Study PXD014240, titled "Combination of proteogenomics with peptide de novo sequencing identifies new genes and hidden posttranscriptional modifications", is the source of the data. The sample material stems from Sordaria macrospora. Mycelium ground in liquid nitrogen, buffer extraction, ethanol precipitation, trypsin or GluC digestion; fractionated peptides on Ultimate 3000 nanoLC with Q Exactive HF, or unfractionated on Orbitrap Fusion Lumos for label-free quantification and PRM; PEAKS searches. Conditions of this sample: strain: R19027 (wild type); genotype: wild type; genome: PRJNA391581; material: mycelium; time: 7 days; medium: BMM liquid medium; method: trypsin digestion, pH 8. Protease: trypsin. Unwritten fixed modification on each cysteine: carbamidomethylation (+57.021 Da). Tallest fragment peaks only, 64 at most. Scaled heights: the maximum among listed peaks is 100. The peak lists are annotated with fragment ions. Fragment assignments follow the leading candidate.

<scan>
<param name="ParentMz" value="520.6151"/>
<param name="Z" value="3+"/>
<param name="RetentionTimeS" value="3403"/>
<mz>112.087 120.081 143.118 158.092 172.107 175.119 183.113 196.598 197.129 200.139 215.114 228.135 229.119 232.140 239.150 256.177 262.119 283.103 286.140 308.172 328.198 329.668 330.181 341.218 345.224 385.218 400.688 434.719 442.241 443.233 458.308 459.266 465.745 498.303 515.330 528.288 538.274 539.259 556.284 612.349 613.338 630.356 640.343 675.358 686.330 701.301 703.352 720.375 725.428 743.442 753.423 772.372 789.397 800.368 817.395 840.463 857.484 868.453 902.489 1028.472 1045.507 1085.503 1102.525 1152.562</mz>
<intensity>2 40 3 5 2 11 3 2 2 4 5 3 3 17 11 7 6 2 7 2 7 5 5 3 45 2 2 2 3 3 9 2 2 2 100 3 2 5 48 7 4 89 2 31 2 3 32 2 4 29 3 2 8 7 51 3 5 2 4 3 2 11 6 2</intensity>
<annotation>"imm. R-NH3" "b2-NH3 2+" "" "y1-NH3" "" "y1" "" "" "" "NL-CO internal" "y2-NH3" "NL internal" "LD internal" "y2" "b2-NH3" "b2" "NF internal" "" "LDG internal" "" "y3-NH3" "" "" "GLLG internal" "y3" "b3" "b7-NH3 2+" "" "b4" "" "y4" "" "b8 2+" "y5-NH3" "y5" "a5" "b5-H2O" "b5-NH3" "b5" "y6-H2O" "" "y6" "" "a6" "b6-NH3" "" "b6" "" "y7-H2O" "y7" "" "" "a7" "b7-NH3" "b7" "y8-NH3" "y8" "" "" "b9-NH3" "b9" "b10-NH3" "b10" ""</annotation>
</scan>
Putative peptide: VREGNFNLDGLLGR
Conf.: 0.99
Competing matches: none
PTMs: none
Monoisotopic mass: 1558.8216 Da
Error: +1.2 ppm
Intensity explained: 92%
Backbone bonds with an ion: 12 of 13
From protein: D-lactate dehydrogenase (SMACR_01464, A0A8S8ZUD3)
Location: 144-157
Protein's organism: Sordaria macrospora
Measured neutral mass: 1558.823 Da